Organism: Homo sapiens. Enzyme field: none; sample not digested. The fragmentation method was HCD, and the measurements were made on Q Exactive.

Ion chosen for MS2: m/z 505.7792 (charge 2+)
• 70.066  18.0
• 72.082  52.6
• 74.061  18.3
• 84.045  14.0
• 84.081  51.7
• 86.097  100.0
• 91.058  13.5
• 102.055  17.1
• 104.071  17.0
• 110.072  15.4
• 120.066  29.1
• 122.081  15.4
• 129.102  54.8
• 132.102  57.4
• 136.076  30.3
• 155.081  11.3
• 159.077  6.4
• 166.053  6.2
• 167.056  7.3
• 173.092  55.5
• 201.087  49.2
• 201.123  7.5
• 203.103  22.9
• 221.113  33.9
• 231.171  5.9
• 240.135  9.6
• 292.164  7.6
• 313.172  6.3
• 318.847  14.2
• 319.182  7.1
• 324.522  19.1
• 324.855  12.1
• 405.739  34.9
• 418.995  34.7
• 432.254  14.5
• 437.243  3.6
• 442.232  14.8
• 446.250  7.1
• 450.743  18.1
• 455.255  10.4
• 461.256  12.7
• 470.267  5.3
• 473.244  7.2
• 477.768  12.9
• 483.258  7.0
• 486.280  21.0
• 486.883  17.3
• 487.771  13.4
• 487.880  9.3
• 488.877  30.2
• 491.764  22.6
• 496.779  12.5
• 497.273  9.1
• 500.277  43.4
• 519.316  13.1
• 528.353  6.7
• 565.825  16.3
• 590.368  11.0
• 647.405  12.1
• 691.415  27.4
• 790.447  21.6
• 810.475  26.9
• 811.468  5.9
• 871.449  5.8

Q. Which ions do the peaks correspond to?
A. 72.082 is immonium V; 74.061 is immonium T; 84.045 is immonium E-H2O; 84.081 is immonium K-NH3; 102.055 is y1-H2O; 120.066 is y1; 136.076 is immonium Y; 173.092 is a2; 201.087 is b2; 203.103 is y2-H2O; 221.113 is y2; 405.739 is y7++; 437.243 is b8-H2O++; 446.250 is b8++; 461.256 is y8-H2O++; 470.267 is y8++; 496.779 is p-H2O++; 497.273 is p-NH3++; 519.316 is y5; 647.405 is y6; 790.447 is b7; 810.475 is y7

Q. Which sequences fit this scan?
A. AEYKKAVTT
P(correct): 0.99
Close rivals: none found

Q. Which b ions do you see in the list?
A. b2, b7 and b8.

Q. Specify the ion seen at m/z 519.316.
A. m/z 519.316 = y5; the last 5 residues (KAVTT), charge 1+.

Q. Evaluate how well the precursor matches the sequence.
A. Theoretical m/z = 505.7795, thus error = -0.6 ppm.